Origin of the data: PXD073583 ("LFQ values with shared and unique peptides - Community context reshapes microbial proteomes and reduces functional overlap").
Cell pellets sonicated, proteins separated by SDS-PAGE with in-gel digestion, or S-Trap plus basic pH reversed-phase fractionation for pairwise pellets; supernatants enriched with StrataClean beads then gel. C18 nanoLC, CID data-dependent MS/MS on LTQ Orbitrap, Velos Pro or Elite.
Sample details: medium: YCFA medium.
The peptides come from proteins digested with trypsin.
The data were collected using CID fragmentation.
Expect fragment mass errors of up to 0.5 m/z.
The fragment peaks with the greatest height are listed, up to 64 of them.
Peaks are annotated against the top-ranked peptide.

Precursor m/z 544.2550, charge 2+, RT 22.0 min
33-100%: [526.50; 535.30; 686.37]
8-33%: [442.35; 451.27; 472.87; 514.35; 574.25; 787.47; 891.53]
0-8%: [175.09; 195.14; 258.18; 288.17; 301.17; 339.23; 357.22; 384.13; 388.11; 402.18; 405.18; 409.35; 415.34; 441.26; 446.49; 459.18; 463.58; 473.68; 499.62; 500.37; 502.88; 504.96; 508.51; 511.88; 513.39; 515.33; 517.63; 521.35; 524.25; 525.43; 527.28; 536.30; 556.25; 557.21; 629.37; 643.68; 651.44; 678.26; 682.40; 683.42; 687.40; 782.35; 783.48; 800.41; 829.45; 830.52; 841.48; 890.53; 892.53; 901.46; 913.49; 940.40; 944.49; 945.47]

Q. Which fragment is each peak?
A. p-H2O++ = 535.30, y6 = 686.37, y4 = 514.35, b6 = 574.25, y8++ = 451.27, y8-H2O++ = 442.35, y7 = 787.47, b4 = 402.18, y5 = 629.37, b6-NH3 = 557.21, b6-H2O = 556.25, b4-H2O = 384.13, y6 isotope = 687.40, b5-H2O = 441.26, y2 = 288.17, y8 = 901.46, y4 isotope = 515.33, b5 = 459.18, b8-H2O = 782.35, b9 = 913.49, b8-H2O isotope = 783.48

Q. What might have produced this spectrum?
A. ADNTGDPELR
Conf.: 99%
Other possibilities: none close

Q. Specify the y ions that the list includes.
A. y2, y4, y5, y6, y7 and y8.

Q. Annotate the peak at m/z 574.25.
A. m/z 574.25, ion b6, the first 6 residues (ADNTGD), charge 1+.

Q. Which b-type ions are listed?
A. b4, b5, b6 and b9.